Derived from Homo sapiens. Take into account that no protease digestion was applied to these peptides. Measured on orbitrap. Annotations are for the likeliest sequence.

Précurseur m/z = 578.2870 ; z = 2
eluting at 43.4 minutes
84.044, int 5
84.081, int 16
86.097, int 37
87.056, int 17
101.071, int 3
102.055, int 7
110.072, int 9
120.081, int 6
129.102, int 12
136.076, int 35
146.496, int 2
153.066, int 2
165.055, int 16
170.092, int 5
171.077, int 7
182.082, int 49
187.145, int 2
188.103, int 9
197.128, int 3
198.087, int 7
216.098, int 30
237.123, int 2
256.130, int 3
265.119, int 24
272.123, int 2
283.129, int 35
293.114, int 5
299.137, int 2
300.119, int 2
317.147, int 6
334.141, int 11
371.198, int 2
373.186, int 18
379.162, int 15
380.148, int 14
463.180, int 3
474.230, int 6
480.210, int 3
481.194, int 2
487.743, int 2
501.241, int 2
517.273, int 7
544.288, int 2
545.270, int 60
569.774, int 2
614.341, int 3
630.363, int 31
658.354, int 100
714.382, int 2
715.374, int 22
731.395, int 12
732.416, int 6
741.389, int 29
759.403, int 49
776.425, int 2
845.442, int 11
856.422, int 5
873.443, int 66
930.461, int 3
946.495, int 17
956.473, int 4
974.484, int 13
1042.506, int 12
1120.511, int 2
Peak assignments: y1 +Y (182.082); y2 +T (283.129); b3 +RTD (373.186); b4 +T (474.230); b5 +A (545.270); b6 +L (658.354); b7 +T (759.403); b8 +N (873.443); b9 +T (974.484); b9 2+ (487.743); y2-H2O (265.119); y3-H2O (379.162); y3-NH3 (380.148); y4-H2O (480.210); y4-NH3 (481.194); b7-H2O (741.389); b7-H2O 2+ (371.198); b8-NH3 (856.422); b9-H2O (956.473); a5 (517.273); a6 (630.363); a9 (946.495); p-NH3 2+ (569.774); int. TN-CO (188.103); int. TN-H2O (198.087); int. TN (216.098); int. TNT-H2O (299.137); int. TNT (317.147); imm L/I (86.097); imm N (87.056); imm Y (136.076)
Rank 1: RTDTALTNTY (99%)
Molecular formula: C48H78N14O19
Monoisotopic mass: 1154.5568 Da
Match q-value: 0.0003
Protein's organism: Homo sapiens